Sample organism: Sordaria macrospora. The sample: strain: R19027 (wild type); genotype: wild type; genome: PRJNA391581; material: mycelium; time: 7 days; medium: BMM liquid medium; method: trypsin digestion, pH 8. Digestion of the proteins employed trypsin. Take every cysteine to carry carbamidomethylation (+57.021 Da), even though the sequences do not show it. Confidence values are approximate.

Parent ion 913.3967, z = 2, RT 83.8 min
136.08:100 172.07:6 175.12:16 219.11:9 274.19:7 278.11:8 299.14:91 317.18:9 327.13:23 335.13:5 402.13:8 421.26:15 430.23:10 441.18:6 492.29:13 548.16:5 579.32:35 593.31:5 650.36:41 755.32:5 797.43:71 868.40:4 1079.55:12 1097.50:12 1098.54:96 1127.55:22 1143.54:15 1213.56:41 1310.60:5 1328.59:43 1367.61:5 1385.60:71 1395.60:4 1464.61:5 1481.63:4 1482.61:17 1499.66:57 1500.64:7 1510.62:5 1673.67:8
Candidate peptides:
  YYNGN(deam)DWDFASAFVR (confidence 99%)
PTMs: deamidation on N5 | Error: +2.5 ppm | Bond coverage: 12 of 14 | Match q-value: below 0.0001 | Source protein: 5-oxoprolinase (SMACR_03136, A0A8S8ZXX1) | Observed mass: 1824.779 Da
Matched peaks:
ion	m/z
y1	175.12
y2	274.19
y3	421.26
y4	492.29
y5	579.32
y6	650.36
y7	797.43
y9	1098.54
y10	1213.56
y11	1328.59
y12	1385.60
y13	1499.66
b2	327.13
b3	441.18
y12-H2O	1367.61
y13-NH3	1482.61
a2	299.14
internal NG	172.07
internal FA	219.11
internal YN	278.11
internal YNG	335.13
internal NGN(deam)D	402.13
Imm-Y	136.08